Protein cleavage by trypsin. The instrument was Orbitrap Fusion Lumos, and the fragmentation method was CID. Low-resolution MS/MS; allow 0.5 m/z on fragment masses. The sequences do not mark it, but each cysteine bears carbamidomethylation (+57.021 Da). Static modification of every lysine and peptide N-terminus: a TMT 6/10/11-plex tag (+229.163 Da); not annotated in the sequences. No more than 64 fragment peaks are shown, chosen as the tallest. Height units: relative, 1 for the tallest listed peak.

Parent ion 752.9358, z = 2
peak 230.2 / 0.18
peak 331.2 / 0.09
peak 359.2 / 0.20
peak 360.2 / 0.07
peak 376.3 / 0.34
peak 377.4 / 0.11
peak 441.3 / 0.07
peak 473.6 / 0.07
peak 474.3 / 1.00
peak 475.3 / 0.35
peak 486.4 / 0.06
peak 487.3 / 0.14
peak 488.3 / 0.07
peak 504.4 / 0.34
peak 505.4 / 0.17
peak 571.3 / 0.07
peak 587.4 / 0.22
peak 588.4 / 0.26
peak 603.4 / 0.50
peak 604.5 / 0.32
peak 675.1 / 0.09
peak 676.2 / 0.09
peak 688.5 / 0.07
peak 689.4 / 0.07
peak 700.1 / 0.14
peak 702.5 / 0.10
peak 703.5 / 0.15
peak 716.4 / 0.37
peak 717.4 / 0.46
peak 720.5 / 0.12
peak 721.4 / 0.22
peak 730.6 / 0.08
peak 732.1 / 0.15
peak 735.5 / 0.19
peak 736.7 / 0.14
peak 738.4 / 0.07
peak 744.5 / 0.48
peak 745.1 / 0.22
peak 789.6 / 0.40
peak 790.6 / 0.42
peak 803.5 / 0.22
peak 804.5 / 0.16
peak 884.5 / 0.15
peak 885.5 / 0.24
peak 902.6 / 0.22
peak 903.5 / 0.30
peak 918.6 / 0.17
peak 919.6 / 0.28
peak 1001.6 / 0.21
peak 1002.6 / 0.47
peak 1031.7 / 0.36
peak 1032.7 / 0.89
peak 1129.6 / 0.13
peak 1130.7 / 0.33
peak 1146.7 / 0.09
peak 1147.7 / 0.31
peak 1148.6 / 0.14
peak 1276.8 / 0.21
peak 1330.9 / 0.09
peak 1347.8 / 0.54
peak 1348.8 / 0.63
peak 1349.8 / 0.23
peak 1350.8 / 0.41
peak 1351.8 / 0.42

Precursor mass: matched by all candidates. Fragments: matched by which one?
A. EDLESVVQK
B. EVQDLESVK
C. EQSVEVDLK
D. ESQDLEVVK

Answer: A
Count the b and y ions that match: 16 for A, 7 for B, 7 for C and 7 for D.

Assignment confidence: high, 99%
Fragment matches: 331.2 a1+ | 359.2 b1+ | 360.2 b1+ isotope | 376.3 y1+ | 377.4 y1+ isotope | 474.3 b2+ | 475.3 b2+ isotope | 486.4 y2-H2O+ | 487.3 y2-NH3+ | 504.4 y2+ | 587.4 b3+ | 603.4 y3+ | 688.5 a4+ | 702.5 y4+ | 716.4 b4+ | 789.6 y5+ | 803.5 b5+ | 884.5 b6-H2O+ | 902.6 b6+ | 918.6 y6+ | 1001.6 b7+ | 1031.7 y7+ | 1129.6 b8+ | 1146.7 y8+